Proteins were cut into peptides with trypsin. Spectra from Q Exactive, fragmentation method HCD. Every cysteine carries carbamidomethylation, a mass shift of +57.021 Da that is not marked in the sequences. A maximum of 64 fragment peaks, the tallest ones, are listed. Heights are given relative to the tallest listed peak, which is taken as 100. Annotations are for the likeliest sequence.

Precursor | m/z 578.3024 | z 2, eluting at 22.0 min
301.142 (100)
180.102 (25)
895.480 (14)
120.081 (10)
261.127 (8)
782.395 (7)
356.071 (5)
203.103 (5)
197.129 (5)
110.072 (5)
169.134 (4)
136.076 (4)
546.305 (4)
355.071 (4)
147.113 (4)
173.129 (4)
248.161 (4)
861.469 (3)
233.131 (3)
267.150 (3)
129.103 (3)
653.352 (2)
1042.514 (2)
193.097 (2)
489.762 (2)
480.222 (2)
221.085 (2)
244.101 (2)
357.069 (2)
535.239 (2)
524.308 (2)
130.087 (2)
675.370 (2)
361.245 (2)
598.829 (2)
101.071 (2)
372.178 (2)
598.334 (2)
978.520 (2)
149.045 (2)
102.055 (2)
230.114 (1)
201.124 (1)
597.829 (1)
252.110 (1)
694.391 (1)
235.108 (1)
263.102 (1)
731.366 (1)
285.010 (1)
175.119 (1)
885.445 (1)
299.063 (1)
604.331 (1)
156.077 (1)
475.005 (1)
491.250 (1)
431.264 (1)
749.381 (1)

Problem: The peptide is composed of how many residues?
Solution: The peptide has 9 residues.

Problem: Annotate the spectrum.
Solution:
mz,ion
147.113,y1 +K
248.161,y2 +T
361.245,y3 +L
524.308,y4 +Y
653.352,y5 +E
782.395,y6 +E
895.480,y7 +I
1042.514,y8 +M[Oxidation]
261.127,b2 +LM[Oxidation]
129.103,y1-H2O
130.087,y1-NH3
978.520,y8-CH4SO
197.129,b2-CH4SO
731.366,b6-CH4SO
233.131,a2
546.305,parent-CH4SO++
102.055,imm(E)
136.076,imm(Y)

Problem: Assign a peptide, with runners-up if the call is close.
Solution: LM[Oxidation]IEEYLTK
Posterior probability: 99%
Also possible: none close

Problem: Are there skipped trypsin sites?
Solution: Zero.

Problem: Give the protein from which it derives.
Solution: BAG family molecular chaperone regulator 3 (BAG3, O95817), residues 452 to 460.